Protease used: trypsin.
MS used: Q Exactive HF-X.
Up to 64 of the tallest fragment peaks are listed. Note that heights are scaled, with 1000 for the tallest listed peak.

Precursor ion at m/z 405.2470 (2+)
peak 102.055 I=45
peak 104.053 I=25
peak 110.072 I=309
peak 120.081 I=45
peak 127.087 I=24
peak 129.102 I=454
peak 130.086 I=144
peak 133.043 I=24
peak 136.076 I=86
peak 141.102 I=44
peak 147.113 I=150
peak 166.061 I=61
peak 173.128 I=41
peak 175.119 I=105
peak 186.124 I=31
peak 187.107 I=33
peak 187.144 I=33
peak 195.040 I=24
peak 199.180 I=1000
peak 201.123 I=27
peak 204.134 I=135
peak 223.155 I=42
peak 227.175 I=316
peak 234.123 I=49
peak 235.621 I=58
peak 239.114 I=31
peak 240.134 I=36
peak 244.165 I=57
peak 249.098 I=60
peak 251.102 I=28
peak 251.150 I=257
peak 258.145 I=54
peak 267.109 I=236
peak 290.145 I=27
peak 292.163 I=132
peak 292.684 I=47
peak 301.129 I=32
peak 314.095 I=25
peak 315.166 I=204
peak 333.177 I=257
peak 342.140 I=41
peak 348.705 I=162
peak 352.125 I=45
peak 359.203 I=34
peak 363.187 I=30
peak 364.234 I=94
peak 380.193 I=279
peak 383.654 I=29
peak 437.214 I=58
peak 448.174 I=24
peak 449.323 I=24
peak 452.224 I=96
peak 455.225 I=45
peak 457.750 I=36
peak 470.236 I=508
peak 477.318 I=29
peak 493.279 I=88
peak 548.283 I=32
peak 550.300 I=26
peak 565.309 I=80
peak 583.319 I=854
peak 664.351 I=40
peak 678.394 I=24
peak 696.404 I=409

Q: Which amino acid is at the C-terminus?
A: K = lysine.

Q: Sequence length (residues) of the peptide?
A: It has 7 residues.

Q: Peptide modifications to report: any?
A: The answer is no.

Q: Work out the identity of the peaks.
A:
- 102.055: E immonium
- 110.072: H immonium
- 129.102: y1-H2O
- 130.086: y1-NH3
- 147.113: y1
- 186.124: y2-H2O
- 187.107: y2-NH3
- 199.180: a2
- 204.134: y2
- 223.155: int(LH-CO)
- 227.175: b2
- 235.621: y4++
- 239.114: int(HE-CO)
- 249.098: int(HE-H2O)
- 251.150: int(LH)
- 267.109: int(HE)
- 292.163: y5++
- 315.166: y3-H2O
- 333.177: y3
- 348.705: y6++
- 364.234: int(LLH)
- 380.193: int(LHE)
- 437.214: int(LHEG)
- 449.323: a4
- 452.224: y4-H2O
- 470.236: y4
- 477.318: b4
- 493.279: int(LLHE)
- 565.309: y5-H2O
- 583.319: y5
- 678.394: y6-H2O
- 696.404: y6

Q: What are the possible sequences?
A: LLLHEGK 0.99

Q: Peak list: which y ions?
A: y1, y2, y3, y4, y5 and y6.

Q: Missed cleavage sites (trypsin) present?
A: None present.

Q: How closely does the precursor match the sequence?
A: The computed m/z is 405.2476; the error is therefore -1.5 ppm.

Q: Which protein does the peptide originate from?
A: Complement C4-A (C4A, P0C0L4, Homo sapiens), residues 1272 to 1278 (shared; other genes: 1).